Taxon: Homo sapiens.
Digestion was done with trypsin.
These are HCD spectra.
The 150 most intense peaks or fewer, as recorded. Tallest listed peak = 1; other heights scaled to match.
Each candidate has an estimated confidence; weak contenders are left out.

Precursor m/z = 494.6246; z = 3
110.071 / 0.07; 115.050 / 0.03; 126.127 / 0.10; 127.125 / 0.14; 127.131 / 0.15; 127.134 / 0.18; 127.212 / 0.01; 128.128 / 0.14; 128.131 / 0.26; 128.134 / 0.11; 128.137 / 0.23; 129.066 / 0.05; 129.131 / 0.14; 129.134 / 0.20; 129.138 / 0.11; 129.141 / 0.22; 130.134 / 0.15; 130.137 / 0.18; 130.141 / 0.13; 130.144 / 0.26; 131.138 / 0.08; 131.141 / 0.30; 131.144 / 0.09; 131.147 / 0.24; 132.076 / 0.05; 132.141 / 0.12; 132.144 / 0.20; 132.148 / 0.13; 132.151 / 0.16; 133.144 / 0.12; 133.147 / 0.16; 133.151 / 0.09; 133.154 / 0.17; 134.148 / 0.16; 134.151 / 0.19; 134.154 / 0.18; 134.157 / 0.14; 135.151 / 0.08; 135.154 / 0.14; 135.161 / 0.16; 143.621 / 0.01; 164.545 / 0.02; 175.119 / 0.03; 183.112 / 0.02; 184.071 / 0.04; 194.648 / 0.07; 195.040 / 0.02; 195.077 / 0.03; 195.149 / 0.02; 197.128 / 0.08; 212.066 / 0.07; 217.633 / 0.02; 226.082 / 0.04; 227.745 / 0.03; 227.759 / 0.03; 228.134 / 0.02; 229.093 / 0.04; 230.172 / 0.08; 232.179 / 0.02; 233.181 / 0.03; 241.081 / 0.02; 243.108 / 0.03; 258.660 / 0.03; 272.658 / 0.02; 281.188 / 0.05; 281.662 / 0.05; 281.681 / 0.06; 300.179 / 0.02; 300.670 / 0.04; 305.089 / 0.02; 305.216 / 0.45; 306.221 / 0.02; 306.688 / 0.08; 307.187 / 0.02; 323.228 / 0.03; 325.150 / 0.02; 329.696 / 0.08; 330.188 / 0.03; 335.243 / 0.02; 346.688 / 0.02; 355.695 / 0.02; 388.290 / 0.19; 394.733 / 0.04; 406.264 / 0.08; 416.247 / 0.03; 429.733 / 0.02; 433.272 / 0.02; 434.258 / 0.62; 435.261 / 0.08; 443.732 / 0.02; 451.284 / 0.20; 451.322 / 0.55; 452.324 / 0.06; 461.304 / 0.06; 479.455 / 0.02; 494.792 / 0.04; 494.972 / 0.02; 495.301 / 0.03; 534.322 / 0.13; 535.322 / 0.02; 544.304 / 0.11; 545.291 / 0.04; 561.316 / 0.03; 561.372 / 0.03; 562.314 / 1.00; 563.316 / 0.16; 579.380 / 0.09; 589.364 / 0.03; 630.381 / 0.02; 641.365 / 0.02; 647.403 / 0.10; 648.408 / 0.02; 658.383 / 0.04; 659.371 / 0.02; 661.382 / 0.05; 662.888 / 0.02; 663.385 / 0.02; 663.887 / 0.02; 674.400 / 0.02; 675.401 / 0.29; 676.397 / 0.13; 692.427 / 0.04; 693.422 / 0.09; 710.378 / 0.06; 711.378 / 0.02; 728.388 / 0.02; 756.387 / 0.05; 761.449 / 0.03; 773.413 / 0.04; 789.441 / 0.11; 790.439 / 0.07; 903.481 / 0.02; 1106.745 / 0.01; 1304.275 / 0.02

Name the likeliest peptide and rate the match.
#1 (tmtpro)-EQLNNQK(tmtpro) (prob. 0.98)

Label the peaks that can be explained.
b2+	562.314
b1+	434.258
y1+	451.322
tag ion	305.216
tag reporter	131.141
b3+	675.401
tag reporter	130.144
tag reporter	128.131
tag reporter	131.147
tag reporter	128.137
tag reporter	129.141
tag reporter	132.144
tag reporter	129.134
tag reporter	134.151
tag reporter	134.154
tag reporter	127.134
tag reporter	130.137
tag reporter	133.154
tag reporter	134.148
b2+ M+1	563.316
tag reporter	133.147
tag reporter	135.161
tag reporter	132.151
tag reporter	130.134
tag reporter	127.131
tag reporter	129.131
tag reporter	134.157
tag reporter	135.154
tag reporter	128.128
tag reporter	127.125
tag reporter	130.141
tag reporter	132.148
a2+	534.322
tag reporter	133.144
tag reporter	132.141
tag reporter	129.138
tag reporter	128.134
b2-H2O+	544.304
b4+	789.441
a3+	647.403
tag reporter	126.127
tag reporter	133.151
tag reporter	131.144
y2+	579.380
y3+	693.422
a1+	406.264
tag reporter	131.138
tag reporter	135.151
b1+ M+1	435.261
b4+ M+1	790.439
y1+ M+1	452.324
y2-NH3++	281.681
b3-NH3+	658.383
b2-NH3+	545.291
NN internal	229.093
a4+	761.449
y2-H2O+	561.372
NQ internal	243.108
LN internal	228.134
a2+ M+1	535.322
tag ion M+1	306.221
a3+ M+1	648.408
b5+	903.481

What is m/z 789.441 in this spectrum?
m/z: 789.441 | Ion: b4+ | Description: the first 4 residues (EQLN), charge 1+